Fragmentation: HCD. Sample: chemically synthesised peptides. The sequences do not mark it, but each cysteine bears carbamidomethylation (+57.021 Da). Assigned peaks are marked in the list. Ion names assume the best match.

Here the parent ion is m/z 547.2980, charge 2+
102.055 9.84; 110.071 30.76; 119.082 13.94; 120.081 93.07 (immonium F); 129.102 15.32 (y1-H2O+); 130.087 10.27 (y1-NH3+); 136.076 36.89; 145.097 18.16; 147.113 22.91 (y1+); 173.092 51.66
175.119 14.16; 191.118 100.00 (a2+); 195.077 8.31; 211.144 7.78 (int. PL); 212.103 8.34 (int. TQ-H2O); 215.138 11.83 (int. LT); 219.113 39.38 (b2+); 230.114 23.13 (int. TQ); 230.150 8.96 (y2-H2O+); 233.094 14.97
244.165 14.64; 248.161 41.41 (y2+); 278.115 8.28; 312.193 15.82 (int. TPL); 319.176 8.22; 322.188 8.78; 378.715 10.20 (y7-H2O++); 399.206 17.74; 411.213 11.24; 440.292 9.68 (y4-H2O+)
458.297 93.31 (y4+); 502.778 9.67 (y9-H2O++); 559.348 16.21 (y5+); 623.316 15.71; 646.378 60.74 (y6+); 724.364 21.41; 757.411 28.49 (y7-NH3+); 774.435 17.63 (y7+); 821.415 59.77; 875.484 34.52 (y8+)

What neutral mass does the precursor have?
The expression (m/z − 1.00728) × 2 evaluates to 1092.581 Da.

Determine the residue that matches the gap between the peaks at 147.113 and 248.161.
The gap equals 101.048 and corresponds to threonine (T), which has a residue mass of 101.048.

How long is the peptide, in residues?
The peptide is 10 residues long.

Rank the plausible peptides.
AFTQSTPLTK (confidence 99%)

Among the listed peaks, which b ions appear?
b2.

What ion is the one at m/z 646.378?
The identity of the m/z 646.378 peak is y6+: the last 6 residues (STPLTK), charge 1+.

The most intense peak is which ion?
Ion: a2+. m/z: 191.118. Corresponds to the first 2 residues (AF), charge 1+, minus CO.